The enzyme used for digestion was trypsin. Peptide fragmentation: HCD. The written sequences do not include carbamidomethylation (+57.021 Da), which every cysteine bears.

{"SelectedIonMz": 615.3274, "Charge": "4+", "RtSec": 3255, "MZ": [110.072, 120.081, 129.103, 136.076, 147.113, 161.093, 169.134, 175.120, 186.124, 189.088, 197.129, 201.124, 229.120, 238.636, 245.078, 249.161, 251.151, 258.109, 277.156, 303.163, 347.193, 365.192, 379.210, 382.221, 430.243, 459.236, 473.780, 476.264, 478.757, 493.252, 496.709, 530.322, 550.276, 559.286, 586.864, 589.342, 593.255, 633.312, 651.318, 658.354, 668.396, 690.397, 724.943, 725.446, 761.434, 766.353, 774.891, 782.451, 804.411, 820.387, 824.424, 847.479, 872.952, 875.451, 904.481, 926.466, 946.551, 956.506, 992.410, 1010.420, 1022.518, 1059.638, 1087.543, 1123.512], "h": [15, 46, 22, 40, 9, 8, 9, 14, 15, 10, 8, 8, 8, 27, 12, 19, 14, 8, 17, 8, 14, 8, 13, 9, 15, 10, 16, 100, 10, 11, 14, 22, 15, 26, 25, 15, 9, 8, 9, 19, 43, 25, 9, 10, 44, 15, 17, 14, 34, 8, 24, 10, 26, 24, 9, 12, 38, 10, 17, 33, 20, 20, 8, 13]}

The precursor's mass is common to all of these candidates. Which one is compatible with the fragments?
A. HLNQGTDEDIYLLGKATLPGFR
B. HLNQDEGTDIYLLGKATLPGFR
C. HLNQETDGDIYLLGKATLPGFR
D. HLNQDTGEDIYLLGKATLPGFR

Chosen: A (HLNQGTDEDIYLLGKATLPGFR).

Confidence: very strong, 99%
What each peak is:
ion	m/z
y4	476.264
imm(F)	120.081
y7	761.434
y12 2+	668.396
imm(Y)	136.076
y9	946.551
b9	1010.420
y4 2+	238.636
y11 2+	586.864
y6	690.397
y10 2+	530.322
y10	1059.638
IY-CO internal	249.161
b9-H2O	992.410
IY internal	277.156
y9 2+	473.780
b5	550.276
imm(H)	110.072
b7	766.353
GK internal	186.124
y14 2+	782.451
y1	175.120
b2	251.151
b9-H2O 2+	496.709
y3	379.210
b10	1123.512
b17-H2O 2+	926.466
DE internal	245.078
b4	493.252
y13 2+ iso1	725.446
y4-NH3	459.236
b6	651.318
y13 2+	724.943
y16 2+	904.481
b3	365.192
DI-CO internal	201.124
DI internal	229.120
b6-H2O	633.312